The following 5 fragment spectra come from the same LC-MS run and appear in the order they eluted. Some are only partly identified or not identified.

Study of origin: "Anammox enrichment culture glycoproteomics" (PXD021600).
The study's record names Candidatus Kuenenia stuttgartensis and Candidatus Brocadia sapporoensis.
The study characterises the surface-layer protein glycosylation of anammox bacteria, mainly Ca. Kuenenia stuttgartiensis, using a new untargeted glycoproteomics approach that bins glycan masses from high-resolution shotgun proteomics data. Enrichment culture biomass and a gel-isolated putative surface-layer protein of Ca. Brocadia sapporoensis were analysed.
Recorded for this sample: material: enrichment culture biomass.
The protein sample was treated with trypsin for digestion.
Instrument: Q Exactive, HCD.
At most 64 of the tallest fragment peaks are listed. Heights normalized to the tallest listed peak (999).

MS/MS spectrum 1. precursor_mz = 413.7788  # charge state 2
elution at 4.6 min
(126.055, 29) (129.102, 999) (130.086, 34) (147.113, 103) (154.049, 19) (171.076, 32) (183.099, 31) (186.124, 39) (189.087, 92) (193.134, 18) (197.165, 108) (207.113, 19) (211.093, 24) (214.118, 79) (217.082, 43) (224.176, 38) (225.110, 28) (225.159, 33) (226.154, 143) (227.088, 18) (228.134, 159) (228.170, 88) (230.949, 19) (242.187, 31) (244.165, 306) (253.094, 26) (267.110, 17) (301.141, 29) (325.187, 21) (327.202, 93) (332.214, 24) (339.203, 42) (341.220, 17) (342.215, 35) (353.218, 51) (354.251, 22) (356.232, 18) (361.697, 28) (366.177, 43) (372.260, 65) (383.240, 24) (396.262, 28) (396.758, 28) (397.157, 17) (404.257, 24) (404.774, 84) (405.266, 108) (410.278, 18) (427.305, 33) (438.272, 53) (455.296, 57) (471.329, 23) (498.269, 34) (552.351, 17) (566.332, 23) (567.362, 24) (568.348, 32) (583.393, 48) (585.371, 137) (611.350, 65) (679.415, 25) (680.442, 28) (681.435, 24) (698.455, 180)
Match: KLNVKPK (95%)
Elemental formula: C38H71N11O9; Monoisotopic mass: 825.5436 Da; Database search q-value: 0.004; Taxon: Candidatus Brocadia; Observed mass: 825.543 Da
Matched peaks: y1-H2O (129.102); y2 (244.165); y6 (698.455); y2-H2O (226.154); y5 (585.371); precursor-NH3^2 (405.266); y1 (147.113); int(LNV) (327.202); precursor-H2O^2 (404.774); y3 (372.260); b4 (455.296); b4-NH3 (438.272); b5 (583.393); b3-NH3 (339.203); b2-H2O (224.176); int(NVK) (342.215); y1-NH3 (130.086); b2-NH3 (225.159); a4 (427.305); y5-NH3 (568.348); b2 (242.187); b6 (680.442); b6-NH3^2 (332.214); y6-NH3 (681.435); y4 (471.329); y3-H2O (354.251); b3 (356.232); y6-NH3^2 (341.220)

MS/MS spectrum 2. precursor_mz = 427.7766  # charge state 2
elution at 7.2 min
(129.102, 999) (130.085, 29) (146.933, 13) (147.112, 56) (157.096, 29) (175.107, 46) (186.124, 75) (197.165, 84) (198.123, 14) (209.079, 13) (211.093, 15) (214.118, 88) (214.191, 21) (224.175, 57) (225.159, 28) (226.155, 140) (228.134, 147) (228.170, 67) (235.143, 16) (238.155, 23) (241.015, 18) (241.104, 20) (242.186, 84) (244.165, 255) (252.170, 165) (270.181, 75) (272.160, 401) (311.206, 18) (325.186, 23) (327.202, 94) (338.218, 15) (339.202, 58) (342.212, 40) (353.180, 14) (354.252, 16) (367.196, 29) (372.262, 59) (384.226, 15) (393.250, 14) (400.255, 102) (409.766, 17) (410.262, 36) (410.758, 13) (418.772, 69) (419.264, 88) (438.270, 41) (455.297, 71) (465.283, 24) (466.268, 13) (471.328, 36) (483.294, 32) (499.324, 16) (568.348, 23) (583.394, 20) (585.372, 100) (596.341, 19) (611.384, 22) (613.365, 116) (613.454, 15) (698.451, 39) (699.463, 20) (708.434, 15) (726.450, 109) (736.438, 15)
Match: no reliable match
Observed mass: 853.539 Da

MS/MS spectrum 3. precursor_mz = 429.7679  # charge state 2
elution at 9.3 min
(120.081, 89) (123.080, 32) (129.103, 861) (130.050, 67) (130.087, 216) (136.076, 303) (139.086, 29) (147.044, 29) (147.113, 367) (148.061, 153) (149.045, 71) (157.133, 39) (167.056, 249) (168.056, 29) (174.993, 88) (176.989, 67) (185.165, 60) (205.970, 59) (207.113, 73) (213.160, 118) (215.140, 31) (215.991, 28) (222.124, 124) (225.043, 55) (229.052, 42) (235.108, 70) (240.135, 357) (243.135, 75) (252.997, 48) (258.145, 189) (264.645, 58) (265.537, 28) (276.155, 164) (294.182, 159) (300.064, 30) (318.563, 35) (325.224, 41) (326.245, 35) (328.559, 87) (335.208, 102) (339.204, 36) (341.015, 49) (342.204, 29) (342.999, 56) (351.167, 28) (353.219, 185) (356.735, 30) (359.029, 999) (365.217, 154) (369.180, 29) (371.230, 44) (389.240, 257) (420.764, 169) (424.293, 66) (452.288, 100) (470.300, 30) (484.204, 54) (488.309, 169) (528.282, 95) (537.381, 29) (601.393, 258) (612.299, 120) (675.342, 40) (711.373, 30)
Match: EKLVLEK (40%); else EKIVLEK (40%); else something else (20%)
Observed mass: 857.521 Da
Matched peaks (best match): y1-H2O (129.103); y1 (147.113); b2-H2O (240.135); y5 (601.393); y3 (389.240); y1-NH3 (130.087); b2 (258.145); b3-H2O (353.219); y4 (488.309); precursor-H2O^2 (420.764); y2 (276.155); b4-H2O (452.288); b3 (371.230); int(LVL) (326.245); y6-NH3^2 (356.735); b4 (470.300); int(VLE) (342.204)

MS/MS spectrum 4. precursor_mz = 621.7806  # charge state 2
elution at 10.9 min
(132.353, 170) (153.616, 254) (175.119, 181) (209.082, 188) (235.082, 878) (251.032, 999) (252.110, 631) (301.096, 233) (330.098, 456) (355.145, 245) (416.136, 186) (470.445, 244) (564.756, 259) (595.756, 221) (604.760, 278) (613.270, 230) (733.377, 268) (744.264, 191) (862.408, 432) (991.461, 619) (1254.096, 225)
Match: NHEEEMNALR (95%)
Elemental formula: C49H79N17O19S; Monoisotopic mass: 1241.5459 Da; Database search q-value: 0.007; Observed mass: 1241.547 Da
Matched peaks: b2-NH3 (235.082); b2 (252.110); y8 (991.461); y7 (862.408); y6 (733.377); y9^2 (564.756); precursor-NH3^2 (613.270); y1 (175.119)

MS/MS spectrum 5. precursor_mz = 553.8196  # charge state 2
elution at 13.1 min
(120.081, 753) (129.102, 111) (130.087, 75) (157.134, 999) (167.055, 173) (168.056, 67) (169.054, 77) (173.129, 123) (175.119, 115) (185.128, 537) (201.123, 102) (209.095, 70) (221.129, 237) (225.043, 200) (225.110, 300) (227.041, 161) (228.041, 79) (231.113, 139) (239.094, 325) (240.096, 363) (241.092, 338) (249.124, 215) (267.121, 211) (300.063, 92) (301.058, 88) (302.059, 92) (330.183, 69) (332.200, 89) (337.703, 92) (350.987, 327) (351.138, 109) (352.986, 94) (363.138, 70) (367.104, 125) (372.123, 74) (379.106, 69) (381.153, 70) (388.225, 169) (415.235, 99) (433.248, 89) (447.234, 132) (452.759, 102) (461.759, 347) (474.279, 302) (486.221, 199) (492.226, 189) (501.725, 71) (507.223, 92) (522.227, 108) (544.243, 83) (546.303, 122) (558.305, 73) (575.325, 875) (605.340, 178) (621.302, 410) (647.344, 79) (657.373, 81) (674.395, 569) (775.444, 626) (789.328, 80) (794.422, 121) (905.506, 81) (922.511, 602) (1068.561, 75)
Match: AIFTVTGNRK (90%)
Elemental formula: C49H83N15O14; Monoisotopic mass: 1105.6244 Da; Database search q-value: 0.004; Taxon: Candidatus Brocadia; Observed mass: 1105.625 Da
Matched peaks: a2 (157.134); y5 (575.325); F immonium (120.081); y7 (775.444); y8 (922.511); y6 (674.395); b2 (185.128); y8^2 (461.759); y4 (474.279); int(FT-CO) (221.129); int(FT) (249.124); y7^2 (388.225); int(FT-H2O) (231.113); int(TV-CO) (173.129); y1-H2O (129.102); int(TV) (201.123); y8-H2O^2 (452.759); b4-H2O (415.235); y6^2 (337.703); b4 (433.248); b3 (332.200); y6-NH3 (657.373); y1-NH3 (130.087); y5-NH3 (558.305)